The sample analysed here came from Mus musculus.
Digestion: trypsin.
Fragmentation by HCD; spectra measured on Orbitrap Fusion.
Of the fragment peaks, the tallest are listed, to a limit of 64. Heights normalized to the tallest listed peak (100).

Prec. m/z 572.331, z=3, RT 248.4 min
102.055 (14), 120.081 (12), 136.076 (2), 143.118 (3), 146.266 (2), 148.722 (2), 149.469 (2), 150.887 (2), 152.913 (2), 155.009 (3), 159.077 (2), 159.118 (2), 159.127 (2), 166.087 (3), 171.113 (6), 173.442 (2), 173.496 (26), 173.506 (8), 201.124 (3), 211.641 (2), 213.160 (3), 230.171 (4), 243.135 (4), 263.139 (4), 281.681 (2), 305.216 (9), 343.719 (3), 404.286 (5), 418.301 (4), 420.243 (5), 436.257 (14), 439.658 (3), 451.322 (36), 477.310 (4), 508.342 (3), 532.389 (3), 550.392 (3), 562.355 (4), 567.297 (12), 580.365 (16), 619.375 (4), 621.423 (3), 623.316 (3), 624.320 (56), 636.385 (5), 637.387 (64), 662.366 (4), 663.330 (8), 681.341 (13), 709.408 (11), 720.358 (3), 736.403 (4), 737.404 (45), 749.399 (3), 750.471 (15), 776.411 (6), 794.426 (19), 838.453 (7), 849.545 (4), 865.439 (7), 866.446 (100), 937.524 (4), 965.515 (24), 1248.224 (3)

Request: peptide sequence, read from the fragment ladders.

Precursor m/z 572.331 at 3+ works out to 1713.971 Da neutral mass.

y series, read from the C-terminus, starting from water plus a proton (19.018):
y1 451.322: +432.304 = K(+304.21)
y2 580.365: +129.043 = E
y3 637.387: +57.022 = G
y4 750.471: +113.084 = L/I
y5 849.545: +99.074 = V
MH+ - last y ion: 865.43 = a gap (residues unknown)

b series, N-terminal end first, starting from the mass of a proton (1.007):
b1 436.257: +435.250 = M with the terminal +304.21
b2 567.297: +131.040 = M
b3 624.320: +57.023 = G
b4 737.404: +113.084 = L/I
b5 866.446: +129.042 = E
b6 965.515: +99.069 = V

Assigned peptide [TMTpro]-MMGLEVLGEK[TMTpro], theoretical mass 1713.965 Da. The ladders do not distinguish L from I.

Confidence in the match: 99%
Peak identities:
451.322 → y1
580.365 → y2
637.387 → y3
750.471 → y4
849.545 → y5
436.257 → b1
567.297 → b2
624.320 → b3
737.404 → b4
866.446 → b5
965.515 → b6
562.355 → y2-18
281.681 → y2-18^2
619.375 → y3-18
709.408 → a4
838.453 → a5
937.524 → a6
143.118 → int GL-28
171.113 → int GL
213.160 → int VL
243.135 → int LE
102.055 → imm E
305.216 → tag ion